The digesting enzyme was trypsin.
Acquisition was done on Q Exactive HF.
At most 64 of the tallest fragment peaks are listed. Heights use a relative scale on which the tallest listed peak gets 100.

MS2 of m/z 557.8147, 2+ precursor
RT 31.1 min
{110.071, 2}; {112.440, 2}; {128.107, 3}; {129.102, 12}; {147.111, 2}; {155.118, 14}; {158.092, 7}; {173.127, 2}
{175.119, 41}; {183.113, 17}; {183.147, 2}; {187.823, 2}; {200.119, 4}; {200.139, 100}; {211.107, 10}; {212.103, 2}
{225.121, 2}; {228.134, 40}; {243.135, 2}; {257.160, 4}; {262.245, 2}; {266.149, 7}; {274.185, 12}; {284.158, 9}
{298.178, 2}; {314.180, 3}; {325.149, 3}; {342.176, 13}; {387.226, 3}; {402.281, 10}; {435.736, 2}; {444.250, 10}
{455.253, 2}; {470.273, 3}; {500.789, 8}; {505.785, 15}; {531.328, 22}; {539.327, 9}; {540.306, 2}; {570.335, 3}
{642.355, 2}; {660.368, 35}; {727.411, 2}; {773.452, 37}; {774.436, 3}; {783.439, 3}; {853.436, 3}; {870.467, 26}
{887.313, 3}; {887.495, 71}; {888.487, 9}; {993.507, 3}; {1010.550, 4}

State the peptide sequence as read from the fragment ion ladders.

A precursor at m/z 557.8147 with charge 2+ means a neutral mass of 1113.615 Da.

Stepping through the y ions from the C-terminus, beginning from water plus a proton (19.018):
y1 175.119: +156.101 = R
y2 274.185: +99.066 = V
y3 402.281: +128.096 = K
y4 531.328: +129.047 = E
y5 660.368: +129.040 = E
y6 773.452: +113.084 = L/I
y7 887.495: +114.043 = N
Delta (MH+ - last y): 227.13 = maybe A + R, or L/I + N, or Q + V; order not shown

b series, read from the N-terminus, beginning at a proton (1.007):
b2 228.134: +227.127 = maybe A + R, or L/I + N, or Q + V; order not shown
b3 342.176: +114.042 = N
b4 455.253: +113.077 = L/I

The steps fix <227.127>NLEEKVR, where a mass stands for residues that they leave open. L stands for leucine or isoleucine, which have the same mass.

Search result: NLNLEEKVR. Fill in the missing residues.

Gap 227.127 -> NL (227.127)
Whole peptide: calculated 1113.614 Da, measured 1113.615.

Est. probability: 99%
Assigned peaks: 158.092 = y1-NH3+; 175.119 = y1+; 200.139 = a2+; 211.107 = b2-NH3+; 225.121 = int LE-H2O; 228.134 = b2+; 243.135 = int LE; 257.160 = y2-NH3+; 274.185 = y2+; 314.180 = a3+; 325.149 = b3-NH3+; 342.176 = b3+; 387.226 = y6++; 402.281 = y3+; 435.736 = y7-NH3++; 444.250 = y7++; 455.253 = b4+; 500.789 = y8++; 531.328 = y4+; 642.355 = y5-H2O+; 660.368 = y5+; 773.452 = y6+; 870.467 = y7-NH3+; 887.495 = y7+